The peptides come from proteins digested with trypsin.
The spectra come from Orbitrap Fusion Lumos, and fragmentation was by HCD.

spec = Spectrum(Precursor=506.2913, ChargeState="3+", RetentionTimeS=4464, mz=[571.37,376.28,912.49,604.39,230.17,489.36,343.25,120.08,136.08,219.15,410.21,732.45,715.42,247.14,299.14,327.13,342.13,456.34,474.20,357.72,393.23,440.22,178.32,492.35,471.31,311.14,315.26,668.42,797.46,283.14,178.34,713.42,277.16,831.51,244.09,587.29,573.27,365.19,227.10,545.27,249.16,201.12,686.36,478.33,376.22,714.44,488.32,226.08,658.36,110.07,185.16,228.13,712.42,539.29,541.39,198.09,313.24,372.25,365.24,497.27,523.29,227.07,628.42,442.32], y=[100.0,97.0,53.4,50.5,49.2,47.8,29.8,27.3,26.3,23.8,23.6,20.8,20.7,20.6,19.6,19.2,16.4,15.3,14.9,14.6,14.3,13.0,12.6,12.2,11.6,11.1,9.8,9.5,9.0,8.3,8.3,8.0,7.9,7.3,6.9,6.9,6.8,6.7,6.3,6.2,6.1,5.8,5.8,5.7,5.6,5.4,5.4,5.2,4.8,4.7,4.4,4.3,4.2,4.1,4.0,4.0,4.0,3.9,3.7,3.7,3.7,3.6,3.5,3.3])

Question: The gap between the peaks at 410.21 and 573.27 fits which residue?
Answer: A gap of 163.06 fits tyrosine (Y), residue mass 163.06.

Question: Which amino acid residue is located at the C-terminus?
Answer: Lysine (K).

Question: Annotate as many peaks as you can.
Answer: 376.28 [y1], 489.36 [y2], 604.39 [y3], 732.45 [y4], 831.51 [y5], 247.14 [b2], 410.21 [b3], 573.27 [b4], 686.36 [b5], 714.44 [y4-H2O], 715.42 [y4-NH3], 357.72 [y4-H2O^2+], 219.15 [a2], 545.27 [a4], 658.36 [a5], 228.13 [VQ internal], 244.09 [QD internal], 249.16 [YL-CO internal], 277.16 [YL internal], 283.14 [FY-CO internal], 299.14 [YY-CO internal], 311.14 [FY internal], 327.13 [YY internal], 376.22 [YLV internal], 440.22 [YYL internal], 474.20 [FYY internal], 539.29 [YYLV internal], 587.29 [FYYL internal], 120.08 [imm F], 136.08 [imm Y], 230.17 [intact tag]

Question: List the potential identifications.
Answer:
1. VFYYLVQDLK[TMT6plex] | 0.99

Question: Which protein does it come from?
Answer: Protein mago nashi homolog 2 (MAGOHB, Q96A72), residues 123 to 132; number of other genes with the same peptide: 1.

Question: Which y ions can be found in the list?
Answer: y1, y2, y3, y4 and y5.

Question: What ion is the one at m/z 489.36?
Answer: The ion y2 gives the peak at m/z 489.36; it corresponds to the last 2 residues (LK), charge 1+.

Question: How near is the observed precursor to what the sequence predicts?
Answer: By calculation the m/z is 506.2919, which means an error of -1.3 ppm.